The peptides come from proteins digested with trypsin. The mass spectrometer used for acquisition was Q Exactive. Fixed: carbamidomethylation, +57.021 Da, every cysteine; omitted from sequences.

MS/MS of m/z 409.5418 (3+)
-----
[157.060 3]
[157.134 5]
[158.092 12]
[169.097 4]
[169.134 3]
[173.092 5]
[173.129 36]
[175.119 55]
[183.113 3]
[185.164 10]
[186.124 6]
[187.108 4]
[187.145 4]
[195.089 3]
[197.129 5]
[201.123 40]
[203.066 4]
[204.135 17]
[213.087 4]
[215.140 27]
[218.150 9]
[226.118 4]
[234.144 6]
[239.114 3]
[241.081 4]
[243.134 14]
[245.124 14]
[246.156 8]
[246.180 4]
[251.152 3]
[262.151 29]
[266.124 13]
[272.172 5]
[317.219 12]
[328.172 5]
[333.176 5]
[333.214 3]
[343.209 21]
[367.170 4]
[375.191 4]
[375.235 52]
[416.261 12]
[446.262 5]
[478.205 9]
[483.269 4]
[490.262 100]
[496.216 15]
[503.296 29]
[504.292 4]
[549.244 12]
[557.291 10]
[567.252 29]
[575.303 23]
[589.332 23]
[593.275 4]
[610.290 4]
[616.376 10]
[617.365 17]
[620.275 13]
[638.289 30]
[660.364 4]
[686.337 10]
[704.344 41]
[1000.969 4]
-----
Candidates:
- AGHTEAAVDISR, probability 0.99
Calculated monoisotopic mass: 1225.6051 Da
Mass error: -1.3 ppm
Order not fixed by the main ion series: A1-H3
Peak labels: 490.262 [y4], 175.119 [y1], 375.235 [y3], 201.123 [internal-IS], 173.129 [internal-IS-CO], 638.289 [b7], 567.252 [b6], 262.151 [y2], 589.332 [y5], 496.216 [b5], 245.124 [y2-NH3], 620.275 [b7-H2O], 266.124 [b3], 549.244 [b6-H2O], 158.092 [y1-NH3], 478.205 [b5-H2O], 610.290 [a7], 367.170 [b4], 660.364 [y6], 183.113 [internal-IS-H2O], 239.114 [internal-HT], 195.089 [internal-GH]